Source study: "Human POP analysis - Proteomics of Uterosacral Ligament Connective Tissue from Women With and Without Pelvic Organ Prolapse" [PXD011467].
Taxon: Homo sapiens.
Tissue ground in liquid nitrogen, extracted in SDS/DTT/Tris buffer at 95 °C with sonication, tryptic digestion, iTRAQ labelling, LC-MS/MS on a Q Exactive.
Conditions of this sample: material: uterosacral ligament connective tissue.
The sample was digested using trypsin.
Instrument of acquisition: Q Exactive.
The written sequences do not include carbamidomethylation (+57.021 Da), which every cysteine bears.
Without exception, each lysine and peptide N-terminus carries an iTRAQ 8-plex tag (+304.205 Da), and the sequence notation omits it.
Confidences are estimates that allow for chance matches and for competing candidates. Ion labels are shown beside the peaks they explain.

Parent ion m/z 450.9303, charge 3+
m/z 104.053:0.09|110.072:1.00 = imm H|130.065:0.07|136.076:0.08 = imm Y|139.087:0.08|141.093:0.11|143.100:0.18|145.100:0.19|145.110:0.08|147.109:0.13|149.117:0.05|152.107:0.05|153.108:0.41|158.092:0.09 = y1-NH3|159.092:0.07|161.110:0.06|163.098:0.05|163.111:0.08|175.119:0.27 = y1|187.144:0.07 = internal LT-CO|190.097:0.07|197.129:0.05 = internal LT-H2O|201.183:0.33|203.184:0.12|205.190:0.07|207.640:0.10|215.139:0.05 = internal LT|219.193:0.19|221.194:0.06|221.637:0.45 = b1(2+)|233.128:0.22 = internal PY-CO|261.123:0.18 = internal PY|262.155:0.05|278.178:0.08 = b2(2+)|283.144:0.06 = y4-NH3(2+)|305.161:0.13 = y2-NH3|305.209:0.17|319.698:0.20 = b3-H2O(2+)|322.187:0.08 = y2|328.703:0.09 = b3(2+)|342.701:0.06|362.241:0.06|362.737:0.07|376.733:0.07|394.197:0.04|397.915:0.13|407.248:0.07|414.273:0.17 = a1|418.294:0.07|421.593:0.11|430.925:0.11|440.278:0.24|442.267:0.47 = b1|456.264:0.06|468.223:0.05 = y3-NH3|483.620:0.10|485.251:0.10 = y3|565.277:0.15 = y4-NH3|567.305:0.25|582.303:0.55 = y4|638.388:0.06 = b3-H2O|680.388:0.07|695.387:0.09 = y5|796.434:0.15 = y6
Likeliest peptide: HLTIPYFR
Confidence: firm, 99%
PTMs: only the fixed ones
Error: -5.3 ppm
Bond coverage: 7 of 7
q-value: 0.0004
Protein: Alpha-1-antichymotrypsin (SERPINA3, P01011)
Taxon: Homo sapiens
Precursor neutral mass: 1349.769 Da
Specificity: one end was not made by the enzyme
Stretches of unproven order: none